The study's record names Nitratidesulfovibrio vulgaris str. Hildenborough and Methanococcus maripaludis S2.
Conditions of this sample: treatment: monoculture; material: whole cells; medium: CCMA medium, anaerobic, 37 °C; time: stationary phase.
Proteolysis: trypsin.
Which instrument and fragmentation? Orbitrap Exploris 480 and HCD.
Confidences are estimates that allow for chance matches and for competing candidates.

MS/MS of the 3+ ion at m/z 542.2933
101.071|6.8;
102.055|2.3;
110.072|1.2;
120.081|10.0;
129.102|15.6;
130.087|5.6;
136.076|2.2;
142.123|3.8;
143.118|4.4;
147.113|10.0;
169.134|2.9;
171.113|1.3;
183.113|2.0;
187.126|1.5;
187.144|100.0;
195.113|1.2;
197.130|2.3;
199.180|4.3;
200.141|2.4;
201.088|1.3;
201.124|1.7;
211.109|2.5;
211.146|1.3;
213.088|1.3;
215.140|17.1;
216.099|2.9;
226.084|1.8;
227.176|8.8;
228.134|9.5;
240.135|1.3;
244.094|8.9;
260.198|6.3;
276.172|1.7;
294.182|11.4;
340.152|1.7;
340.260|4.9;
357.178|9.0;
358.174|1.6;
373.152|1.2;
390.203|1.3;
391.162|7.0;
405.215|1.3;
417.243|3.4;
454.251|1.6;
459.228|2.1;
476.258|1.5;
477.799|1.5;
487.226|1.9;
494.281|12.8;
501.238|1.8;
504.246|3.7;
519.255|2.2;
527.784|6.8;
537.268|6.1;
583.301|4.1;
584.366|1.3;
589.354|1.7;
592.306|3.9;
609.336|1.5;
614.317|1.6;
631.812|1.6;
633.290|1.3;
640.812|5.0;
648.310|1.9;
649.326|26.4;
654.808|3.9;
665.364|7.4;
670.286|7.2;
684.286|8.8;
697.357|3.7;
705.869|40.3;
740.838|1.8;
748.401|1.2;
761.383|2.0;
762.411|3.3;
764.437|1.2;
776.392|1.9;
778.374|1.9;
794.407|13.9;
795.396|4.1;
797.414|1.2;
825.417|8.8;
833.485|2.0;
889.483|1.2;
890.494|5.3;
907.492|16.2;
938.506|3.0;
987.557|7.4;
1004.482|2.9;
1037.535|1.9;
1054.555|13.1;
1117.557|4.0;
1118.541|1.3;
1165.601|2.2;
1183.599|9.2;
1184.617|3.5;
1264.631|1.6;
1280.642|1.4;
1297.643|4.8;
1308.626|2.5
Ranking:
* TIINEFLEKNEFK 0.99
Formula: C75H117N17O23
Monoisotopic mass: 1623.8508 Da
Mass error: +4.5 ppm
Cleavages seen: 11 of 12
Source protein: Glycosyl transferase, family 2 (MMP0590, Q6LZN4)
Position in protein: 42-54
Organism: Methanococcus maripaludis
Neutral mass: 1623.858 Da
Order taken from the database: N10-E11
Peak identities:
  102.055 imm(E)
  120.081 imm(F)
  129.102 y1-H2O
  130.087 y1-NH3
  147.113 y1
  187.144 a2
  197.130 b2-H2O
  199.180 int. II-CO
  200.141 int. IN-CO
  215.140 b2
  216.099 int. NE-CO
  226.084 int. NE-H2O
  227.176 int. II
  228.134 int. IN
  244.094 int. NE
  276.172 y2-H2O
  294.182 y2
  357.178 int. INE
  373.152 int. NEF-H2O
  390.203 int. EFL
  391.162 int. NEF
  405.215 y3-H2O
  454.251 y7++
  504.246 int. INEF
  519.255 y4-H2O
  527.784 y8++
  537.268 y4
  583.301 y9-H2O++
  592.306 y9++
  640.812 y10-NH3++
  649.326 y10++
  665.364 y5
  697.357 y11-NH3++
  705.869 y11++
  762.411 y12++
  776.392 y6-H2O
  794.407 y6
  889.483 y7-H2O
  907.492 y7
  1037.535 y8-NH3
  1054.555 y8
  1165.601 y9-H2O
  1183.599 y9
  1297.643 y10